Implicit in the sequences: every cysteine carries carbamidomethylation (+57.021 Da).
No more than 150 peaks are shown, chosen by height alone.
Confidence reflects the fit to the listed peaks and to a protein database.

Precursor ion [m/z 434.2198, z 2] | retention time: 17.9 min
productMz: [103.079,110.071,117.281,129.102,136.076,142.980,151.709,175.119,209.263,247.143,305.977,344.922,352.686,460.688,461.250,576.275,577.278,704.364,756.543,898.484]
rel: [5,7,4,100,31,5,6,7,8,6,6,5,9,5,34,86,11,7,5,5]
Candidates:
1) YKDSAQR, probability 95%
Chemical formula: C36H58N12O13 | Calculated mass: 866.4246 Da | Mass error: +0.5 ppm | Matched intensity: 52% | Backbone bonds with an ion: 4 of 6 | Source protein: Sodium/potassium-transporting ATPase subunit beta-1 (ATP1B1, P05026) | Location: 112-118 | Neutral mass: 866.425 Da | Residues whose order the peaks leave open: S4-Q6
Peak identities: immonium Y = 136.076, y1 = 175.119, y6 2+ = 352.686, y4 = 461.250, y5 = 576.275, y5 isotope = 577.278, y6 = 704.364

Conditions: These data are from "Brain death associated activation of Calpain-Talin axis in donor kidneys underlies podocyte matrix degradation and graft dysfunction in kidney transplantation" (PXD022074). This one is from Homo sapiens. Digested with trypsin. The instrument was Q Exactive HF.